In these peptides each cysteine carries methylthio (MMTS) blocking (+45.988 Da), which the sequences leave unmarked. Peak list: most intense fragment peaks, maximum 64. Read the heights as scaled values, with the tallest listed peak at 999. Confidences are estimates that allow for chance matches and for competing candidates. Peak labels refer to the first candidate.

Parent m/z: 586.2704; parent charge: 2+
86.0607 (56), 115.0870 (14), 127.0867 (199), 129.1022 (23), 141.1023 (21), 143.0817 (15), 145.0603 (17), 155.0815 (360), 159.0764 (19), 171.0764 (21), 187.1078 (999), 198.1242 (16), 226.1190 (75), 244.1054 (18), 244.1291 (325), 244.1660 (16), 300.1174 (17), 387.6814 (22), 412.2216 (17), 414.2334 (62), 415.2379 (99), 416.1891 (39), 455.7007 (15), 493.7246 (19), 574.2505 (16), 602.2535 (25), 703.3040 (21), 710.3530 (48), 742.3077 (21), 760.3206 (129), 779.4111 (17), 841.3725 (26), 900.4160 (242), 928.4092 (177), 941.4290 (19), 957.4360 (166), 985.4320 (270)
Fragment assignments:
187.1078 y2 +PA
244.1291 y3 +G
412.2216 y5 +PA
145.0603 b2 +SG
416.1891 b4 +DR
602.2535 b6 +GE
703.3040 b7 +T
760.3206 b8 +G
928.4092 b10 +PA
985.4320 b11 +G
226.1190 y3-H2O
742.3077 b8-H2O
455.7007 b10-H2O 2+
900.4160 a10
957.4360 a11
127.0867 internal-GP-CO
155.0815 internal-GP
159.0764 internal-TG
Sequence: SGDRGETGPAGPA [99%]
Mods: none; Monoisotopic mass: 1170.5265 Da; Intensity explained: 85%; Bond coverage: 7 of 12; Source protein: Collagen alpha-1(I) chain (COL1A1, P02452); Protein's organism: Homo sapiens; Residues the ladder does not order: S1-G2, D3-R4, G5-E6, P9-A10, P12-A13

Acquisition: Sample: Homo sapiens. Experimental condition: material: nuclear extract of leukemia cells; treatment: IgG control pull-down; extract: BRD4 immunopurification, on-bead digest. Protease for the digest: trypsin. Peptides were fragmented with HCD and the spectra were recorded on Q Exactive.